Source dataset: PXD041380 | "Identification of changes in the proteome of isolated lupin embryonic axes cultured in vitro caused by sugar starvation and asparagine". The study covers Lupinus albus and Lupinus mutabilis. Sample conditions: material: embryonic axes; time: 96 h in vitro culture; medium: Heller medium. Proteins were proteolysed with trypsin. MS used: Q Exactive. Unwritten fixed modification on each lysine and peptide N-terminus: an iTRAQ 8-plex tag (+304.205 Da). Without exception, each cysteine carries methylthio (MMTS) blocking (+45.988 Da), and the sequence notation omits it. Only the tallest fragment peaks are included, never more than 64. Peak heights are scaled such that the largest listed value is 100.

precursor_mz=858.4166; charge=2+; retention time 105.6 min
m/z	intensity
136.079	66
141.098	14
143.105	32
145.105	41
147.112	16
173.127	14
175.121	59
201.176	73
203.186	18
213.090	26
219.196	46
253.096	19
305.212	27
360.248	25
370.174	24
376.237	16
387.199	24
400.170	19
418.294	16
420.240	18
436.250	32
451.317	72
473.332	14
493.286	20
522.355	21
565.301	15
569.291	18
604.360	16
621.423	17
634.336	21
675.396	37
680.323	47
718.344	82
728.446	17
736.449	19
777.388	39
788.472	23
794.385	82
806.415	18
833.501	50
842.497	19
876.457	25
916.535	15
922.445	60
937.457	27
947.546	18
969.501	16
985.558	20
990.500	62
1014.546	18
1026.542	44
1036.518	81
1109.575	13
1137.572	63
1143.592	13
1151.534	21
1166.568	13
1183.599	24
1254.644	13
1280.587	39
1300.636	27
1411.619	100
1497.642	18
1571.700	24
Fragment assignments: 794.385 [y6]; 1036.518 [y8]; 922.445 [b5]; 175.121 [y1]; 680.323 [b3]; 1280.587 [y10]; 436.250 [b1]; 305.212 [tag ion]; 370.174 [y3-17]; 387.199 [y3]; 1151.534 [y9]; 565.301 [b2]; 1166.568 [b7]
Putative IDs:
  MEDLEPFYPDR | secure, 99%
Mods: only the fixed ones | Elemental formula: C70[13C]7H114N17[15N]O24S | Theoretical neutral mass: 1714.8179 Da | Precursor mass error: +0.4 ppm | Backbone bonds with an ion: 7 of 10 | Precursor neutral mass: 1714.819 Da | Order not shown by the fragments: L4-E5, P6-F7, P9-D10